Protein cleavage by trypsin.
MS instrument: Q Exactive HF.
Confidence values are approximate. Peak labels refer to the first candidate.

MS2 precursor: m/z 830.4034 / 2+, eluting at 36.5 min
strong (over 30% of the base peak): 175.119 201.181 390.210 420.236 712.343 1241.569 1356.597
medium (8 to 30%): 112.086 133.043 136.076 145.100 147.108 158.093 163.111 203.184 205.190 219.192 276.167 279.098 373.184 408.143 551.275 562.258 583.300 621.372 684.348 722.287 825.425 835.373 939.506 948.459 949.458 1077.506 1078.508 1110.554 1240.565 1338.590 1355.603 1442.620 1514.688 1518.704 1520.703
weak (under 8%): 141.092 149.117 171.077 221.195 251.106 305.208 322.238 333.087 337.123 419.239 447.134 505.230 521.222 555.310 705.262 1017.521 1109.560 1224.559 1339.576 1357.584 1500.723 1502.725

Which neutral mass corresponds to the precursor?
The m/z less the proton mass (1.00728), all multiplied by 2, is 1658.792 Da.

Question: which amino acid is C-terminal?
Arginine [R].

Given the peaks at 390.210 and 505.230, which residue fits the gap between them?
The two peaks differ by 115.020; this matches aspartate (D), residue mass 115.027.

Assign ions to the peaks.
175.119	y1 +R
276.167	y2 +T
390.210	y3 +N
505.230	y4 +D
562.258	y5 +G
722.287	y6 +C(+57.02)
835.373	y7 +L
948.459	y8 +L
1077.506	y9 +E
1240.565	y10 +Y
420.236	b1 +(+304.21)-D
583.300	b2 +Y
712.343	b3 +E
825.425	b4 +L
158.093	y1-NH3
373.184	y3-NH3
705.262	y6-NH3
555.310	a2
684.348	a3
333.087	C(+57.02)GD internal
112.086	imm(R-NH3)
133.043	imm(C(cam))
136.076	imm(Y)
949.458	y8 M+1

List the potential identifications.
1) (+304.21)-DYELLC(+57.02)GDNTR | 99%